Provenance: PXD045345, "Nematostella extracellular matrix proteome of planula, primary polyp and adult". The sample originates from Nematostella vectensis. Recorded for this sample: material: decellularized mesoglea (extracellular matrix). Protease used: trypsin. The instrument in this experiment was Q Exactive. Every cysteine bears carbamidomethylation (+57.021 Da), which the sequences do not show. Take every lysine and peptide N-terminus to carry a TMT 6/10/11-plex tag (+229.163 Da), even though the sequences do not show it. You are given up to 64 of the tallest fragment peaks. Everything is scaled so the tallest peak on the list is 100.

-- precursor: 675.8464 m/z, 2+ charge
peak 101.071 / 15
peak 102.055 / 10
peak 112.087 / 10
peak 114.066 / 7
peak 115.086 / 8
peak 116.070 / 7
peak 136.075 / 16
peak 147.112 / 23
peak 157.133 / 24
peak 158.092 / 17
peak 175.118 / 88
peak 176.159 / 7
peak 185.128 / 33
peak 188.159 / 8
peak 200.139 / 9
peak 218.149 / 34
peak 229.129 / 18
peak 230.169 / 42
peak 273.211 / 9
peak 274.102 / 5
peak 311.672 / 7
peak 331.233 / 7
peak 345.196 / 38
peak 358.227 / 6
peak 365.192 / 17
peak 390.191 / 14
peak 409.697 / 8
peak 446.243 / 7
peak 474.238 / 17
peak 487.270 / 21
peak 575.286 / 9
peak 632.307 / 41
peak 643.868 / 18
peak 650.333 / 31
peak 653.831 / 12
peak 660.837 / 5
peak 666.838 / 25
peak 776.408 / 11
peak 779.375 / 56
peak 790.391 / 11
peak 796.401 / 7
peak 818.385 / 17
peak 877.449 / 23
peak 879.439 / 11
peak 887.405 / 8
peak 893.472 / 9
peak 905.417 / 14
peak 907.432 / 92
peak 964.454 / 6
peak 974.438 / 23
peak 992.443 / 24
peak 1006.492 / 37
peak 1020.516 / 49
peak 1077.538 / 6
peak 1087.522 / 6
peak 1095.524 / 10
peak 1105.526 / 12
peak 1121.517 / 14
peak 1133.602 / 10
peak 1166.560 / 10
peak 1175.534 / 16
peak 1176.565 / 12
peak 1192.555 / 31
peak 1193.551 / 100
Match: DETGWSSLAR (confident)
From protein: glutamine--fructose-6-phosphate transaminase (isomerizing) (NEMVEDRAFT_v1g175439, A7SXV0)
Taxon: Nematostella vectensis
Measured neutral mass: 1349.678 Da
Order not fixed by the main ion series: none
Annotated peaks: {"E immonium": 102.055, "R-NH3 immonium": 112.087, "y1-NH3": 158.092, "y1": 175.118, "y2-NH3": 229.129, "tag ion": 230.169, "b1": 345.196, "a2": 446.243, "b2": 474.238, "b3": 575.286, "b4": 632.307, "precursor-H2O++": 666.838, "y7": 776.408, "a5": 790.391, "b5": 818.385, "y8": 877.449, "b6-H2O": 887.405, "b6": 905.417, "a7": 964.454, "b7-H2O": 974.438, "b7": 992.443, "y9": 1006.492, "a8": 1077.538, "b8-H2O": 1087.522, "b8": 1105.526, "b9": 1176.565}